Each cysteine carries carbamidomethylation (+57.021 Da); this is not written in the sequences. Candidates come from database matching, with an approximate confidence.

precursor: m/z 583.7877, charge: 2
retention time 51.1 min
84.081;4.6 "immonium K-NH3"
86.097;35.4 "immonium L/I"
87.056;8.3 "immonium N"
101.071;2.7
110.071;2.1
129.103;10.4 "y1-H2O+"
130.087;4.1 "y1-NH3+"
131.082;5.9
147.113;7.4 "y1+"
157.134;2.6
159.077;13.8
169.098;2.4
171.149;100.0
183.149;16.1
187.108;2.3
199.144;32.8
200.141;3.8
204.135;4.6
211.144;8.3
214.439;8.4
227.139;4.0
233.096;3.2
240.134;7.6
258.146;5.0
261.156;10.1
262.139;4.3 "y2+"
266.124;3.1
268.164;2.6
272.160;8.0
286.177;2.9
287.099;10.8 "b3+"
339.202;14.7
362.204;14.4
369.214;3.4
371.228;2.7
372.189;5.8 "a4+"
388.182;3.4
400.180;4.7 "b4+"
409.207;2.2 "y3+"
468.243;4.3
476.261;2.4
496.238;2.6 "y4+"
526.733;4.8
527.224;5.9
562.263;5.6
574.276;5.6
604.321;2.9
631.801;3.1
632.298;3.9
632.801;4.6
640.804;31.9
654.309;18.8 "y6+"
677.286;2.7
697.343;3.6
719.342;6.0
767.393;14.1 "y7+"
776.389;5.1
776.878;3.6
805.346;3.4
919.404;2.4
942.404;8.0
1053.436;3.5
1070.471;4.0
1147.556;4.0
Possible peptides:
1. GDNLIASSFDK (confidence 99%)
Modified residues: none; Calculated mass: 1165.5615 Da; Error: -0.6 ppm; From protein: Ribosome biogenesis protein ERB1 (ERB1, Q04660)

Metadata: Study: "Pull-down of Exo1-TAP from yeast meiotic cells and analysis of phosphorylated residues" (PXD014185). Taxonomy: Saccharomyces cerevisiae. Sample details: strain: VBD2070; material: meiotic cells; genotype: ndt80 deletion, Exo1-TAP, inducible CDC5; treatment: CDC5 induction; time: 8 h 15 min in meiosis (1 h 15 min after CDC5 induction); medium: sporulation medium; extract: Exo1-TAP pull-down, excised gel band. The protease used was trypsin. Note that the data were acquired on Q Exactive HF-X with HCD fragmentation.